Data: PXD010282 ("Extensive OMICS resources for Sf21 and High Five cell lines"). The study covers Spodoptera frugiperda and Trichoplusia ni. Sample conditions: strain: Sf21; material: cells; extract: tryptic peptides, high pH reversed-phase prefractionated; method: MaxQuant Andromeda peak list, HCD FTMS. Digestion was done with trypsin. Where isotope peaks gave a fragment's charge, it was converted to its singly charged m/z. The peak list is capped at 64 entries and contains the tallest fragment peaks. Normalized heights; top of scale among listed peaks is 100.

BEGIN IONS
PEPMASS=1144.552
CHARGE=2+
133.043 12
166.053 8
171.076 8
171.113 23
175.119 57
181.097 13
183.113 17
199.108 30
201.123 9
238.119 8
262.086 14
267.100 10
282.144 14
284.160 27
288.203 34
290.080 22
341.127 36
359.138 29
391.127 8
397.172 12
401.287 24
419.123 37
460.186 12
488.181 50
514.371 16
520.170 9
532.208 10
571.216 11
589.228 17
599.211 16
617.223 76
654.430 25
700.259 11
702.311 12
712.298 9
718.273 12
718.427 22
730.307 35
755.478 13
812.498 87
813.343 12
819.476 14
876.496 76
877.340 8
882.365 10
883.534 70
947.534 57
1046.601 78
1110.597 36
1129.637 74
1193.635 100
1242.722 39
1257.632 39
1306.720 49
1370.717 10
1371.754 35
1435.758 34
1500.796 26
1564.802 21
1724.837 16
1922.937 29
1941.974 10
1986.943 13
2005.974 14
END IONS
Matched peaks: 1193.64 -> y11-CH4SO, 812.50 -> y8-CH4SO, 1046.60 -> y10-CH4SO, 617.22 -> int PTC[Carbamidomethyl]EE, 876.50 -> y8, 883.53 -> y9-CH4SO, 175.12 -> y1, 947.53 -> y9, 488.18 -> int PTC[Carbamidomethyl]E, 1306.72 -> y12-CH4SO, 1257.63 -> y11, 419.12 -> int C[Carbamidomethyl]EE, 1110.60 -> y10, 341.13 -> int PTC[Carbamidomethyl]-H2O, 730.31 -> int PTC[Carbamidomethyl]EEI, 1435.76 -> y13-CH4SO, 288.20 -> y2, 1922.94 -> y17-CH4SO, 359.14 -> int PTC[Carbamidomethyl], 284.16 -> b3-H2O, 654.43 -> y6-CH4SO, 401.29 -> y3, 718.43 -> y6, 1564.80 -> y14-CH4SO, 183.11 -> b2-H2O, 1724.84 -> y15-CH4SO, 514.37 -> y4, 819.48 -> y7, 1986.94 -> y17, 755.48 -> y7-CH4SO, 460.19 -> int TPTC[Carbamidomethyl], 133.04 -> C(cam) immonium, 1370.72 -> y12, 532.21 -> int C[Carbamidomethyl]EEI, 520.17 -> int TC[Carbamidomethyl]EE, 201.12 -> b2, 391.13 -> int TC[Carbamidomethyl]E
Candidates:
1. ISTPTC[Carbamidomethyl]EEIM[Oxidation]YAGTGM[Oxidation]LLLR: 99%
Formula: C97H162N24O33S3; Calculated mass: 2287.0898 Da; Matched intensity: 73%; Bond coverage: 13 of 19; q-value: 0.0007